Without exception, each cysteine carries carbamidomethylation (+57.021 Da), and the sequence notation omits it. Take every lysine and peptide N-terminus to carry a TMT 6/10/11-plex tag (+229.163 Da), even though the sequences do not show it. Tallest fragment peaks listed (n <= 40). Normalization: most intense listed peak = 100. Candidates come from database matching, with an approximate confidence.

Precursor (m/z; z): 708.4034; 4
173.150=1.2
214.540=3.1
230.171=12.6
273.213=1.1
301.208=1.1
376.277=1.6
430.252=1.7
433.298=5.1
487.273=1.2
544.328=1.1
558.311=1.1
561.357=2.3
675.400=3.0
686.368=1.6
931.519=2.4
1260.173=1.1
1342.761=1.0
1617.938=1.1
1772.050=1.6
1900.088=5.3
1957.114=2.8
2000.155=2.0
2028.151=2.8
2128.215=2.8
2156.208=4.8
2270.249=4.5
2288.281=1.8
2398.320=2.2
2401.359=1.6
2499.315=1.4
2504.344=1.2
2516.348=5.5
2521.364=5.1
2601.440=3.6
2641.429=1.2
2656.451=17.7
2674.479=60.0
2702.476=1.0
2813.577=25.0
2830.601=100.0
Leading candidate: AEGAQNQGKKAEGAQNQGK, high
Modifications: only the fixed ones
Calculated monoisotopic mass: 2829.5868 Da
Explained intensity: 56%
Protein match: Ribosome-binding protein 1 (RRBP1, Q9P2E9)
Organism: Homo sapiens
Fragment annotation:
y1 +K	376.28
y2 +G	433.30
y3 +Q	561.36
y4 +N	675.40
y7 +GAQ	931.52
y17	2401.36
b1 +A	301.21
b2 +E	430.25
b3 +G	487.27
b4 +A	558.31
b5 +Q	686.37
b9	1342.76
b12 +KAE	1900.09
b13 +G	1957.11
b14 +A	2028.15
b15 +Q	2156.21
b16 +N	2270.25
b17 +Q	2398.32
y3-NH3	544.33
y14-NH3	2128.22
a1	273.21
a14	2000.16
prec	2830.60
whole tag	230.17

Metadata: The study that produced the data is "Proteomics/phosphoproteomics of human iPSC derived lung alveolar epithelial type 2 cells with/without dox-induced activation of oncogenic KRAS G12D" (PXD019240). The analysed material came from Homo sapiens. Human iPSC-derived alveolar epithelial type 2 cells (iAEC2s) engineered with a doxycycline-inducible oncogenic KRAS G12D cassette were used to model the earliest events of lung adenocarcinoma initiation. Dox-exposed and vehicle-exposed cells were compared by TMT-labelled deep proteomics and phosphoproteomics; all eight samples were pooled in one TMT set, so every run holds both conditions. The sample: strain: iPSC line with NKX2-1 GFP and SFTPC tdTomato reporters; material: iPSC-derived alveolar epithelial type 2 cells; genotype: doxycycline-inducible KRAS G12D in AAVS1; extract: whole proteome; tmt mix: doxycycline vs vehicle. The proteins were cleaved with trypsin. Mass spectrometer: Q Exactive HF-X. Fragment m/z values are singly charged equivalents where a charge could be assigned, and as recorded otherwise.